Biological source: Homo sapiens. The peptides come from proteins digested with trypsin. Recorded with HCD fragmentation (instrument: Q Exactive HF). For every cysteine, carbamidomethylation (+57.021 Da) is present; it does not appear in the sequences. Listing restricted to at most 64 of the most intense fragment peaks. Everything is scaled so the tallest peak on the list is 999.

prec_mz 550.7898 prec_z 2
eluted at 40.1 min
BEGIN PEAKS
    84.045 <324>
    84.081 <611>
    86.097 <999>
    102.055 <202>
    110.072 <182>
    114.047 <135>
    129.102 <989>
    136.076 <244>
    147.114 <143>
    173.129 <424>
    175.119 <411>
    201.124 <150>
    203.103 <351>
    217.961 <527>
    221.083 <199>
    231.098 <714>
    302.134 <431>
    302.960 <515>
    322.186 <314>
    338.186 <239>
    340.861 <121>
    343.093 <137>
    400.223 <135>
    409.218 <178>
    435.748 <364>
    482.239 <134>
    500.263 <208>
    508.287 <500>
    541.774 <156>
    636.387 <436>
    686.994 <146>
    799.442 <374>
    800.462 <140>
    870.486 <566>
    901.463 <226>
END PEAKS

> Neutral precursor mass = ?
With 1.00728 as the proton mass, (m/z − 1.00728) × 2 = 1099.565 Da.

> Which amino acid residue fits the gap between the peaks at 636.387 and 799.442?
It works out to 163.055, which fits tyrosine (Y) (residue mass 163.063).

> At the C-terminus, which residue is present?
Arginine [R].

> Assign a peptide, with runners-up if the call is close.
{"TEAYKVFSR": 0.99}

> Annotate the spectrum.
175.12: y1, 409.22: y3, 508.29: y4, 636.39: y5, 799.44: y6, 400.22: y6²⁺, 870.49: y7, 435.75: y7²⁺, 500.26: y8²⁺, 231.10: b2, 302.13: b3, 203.10: a2, 541.77: p-H2O²⁺, 84.05: immonium E-H2O, 84.08: immonium K-NH3, 102.06: immonium E, 136.08: immonium Y

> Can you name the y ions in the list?
y1, y3, y4, y5, y6, y7 and y8.

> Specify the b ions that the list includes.
b2 and b3.